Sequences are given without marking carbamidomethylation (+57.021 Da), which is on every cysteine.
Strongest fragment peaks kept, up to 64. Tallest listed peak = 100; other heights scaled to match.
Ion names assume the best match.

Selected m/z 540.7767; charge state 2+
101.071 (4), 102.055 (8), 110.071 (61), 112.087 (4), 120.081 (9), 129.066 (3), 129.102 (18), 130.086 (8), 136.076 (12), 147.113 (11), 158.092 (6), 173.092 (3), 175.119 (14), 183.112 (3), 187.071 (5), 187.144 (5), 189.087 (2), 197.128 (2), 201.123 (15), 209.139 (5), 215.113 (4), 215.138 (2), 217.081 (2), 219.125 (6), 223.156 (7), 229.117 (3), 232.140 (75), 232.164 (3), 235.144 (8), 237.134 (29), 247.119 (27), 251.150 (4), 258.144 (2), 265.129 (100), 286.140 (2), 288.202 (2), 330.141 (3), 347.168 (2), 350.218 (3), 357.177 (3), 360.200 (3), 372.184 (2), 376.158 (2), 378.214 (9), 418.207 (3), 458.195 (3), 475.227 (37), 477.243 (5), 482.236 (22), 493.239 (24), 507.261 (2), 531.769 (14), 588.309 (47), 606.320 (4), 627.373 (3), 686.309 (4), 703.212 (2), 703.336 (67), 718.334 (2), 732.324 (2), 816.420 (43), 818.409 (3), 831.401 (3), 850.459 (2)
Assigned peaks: 175.119 [y1+ +R]; 232.140 [y2+ +G]; 347.168 [y3+ +D]; 418.207 [y4+ +A]; 475.227 [y5+ +G]; 588.309 [y6+ +I]; 703.336 [y7+ +D]; 816.420 [y8+ +I]; 477.243 [y9++ +H]; 265.129 [b2+ +(+27.99)-VH]; 378.214 [b3+ +I]; 493.239 [b4+ +D]; 606.320 [b5+ +I]; 158.092 [y1-NH3+]; 215.113 [y2-NH3+]; 330.141 [y3-NH3+]; 458.195 [y5-NH3+]; 686.309 [y7-NH3+]; 247.119 [b2-H2O+]; 360.200 [b3-H2O+]; 831.401 [b8-H2O+]; 237.134 [a2+]; 350.218 [a3+]; 531.769 [prec-H2O++]; 101.071 [int GA-CO]; 129.066 [int GA]; 187.071 [int AD]; 201.123 [int ID-CO]; 223.156 [int HI-CO]; 229.117 [int ID]; 251.150 [int HI]; 286.140 [int DIG]; 357.177 [int DIGA]; 110.071 [Imm-H]; 112.087 [Imm-R-NH3]
Best candidate: (+27.99)-VHIDIGADGR [0.90]
Formula: C45H73N15O16; Mass error: +2.7 ppm; Explained intensity: 80%; Protein's organism: Homo sapiens

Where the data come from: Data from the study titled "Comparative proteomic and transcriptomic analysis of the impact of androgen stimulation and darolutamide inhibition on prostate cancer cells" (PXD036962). Sample organism: Homo sapiens. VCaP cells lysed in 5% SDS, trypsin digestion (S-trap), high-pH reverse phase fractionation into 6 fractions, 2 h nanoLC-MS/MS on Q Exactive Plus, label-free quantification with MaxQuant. The protease used was trypsin. The peptide ions were fragmented by HCD; the mass spectrometer was Q Exactive Plus.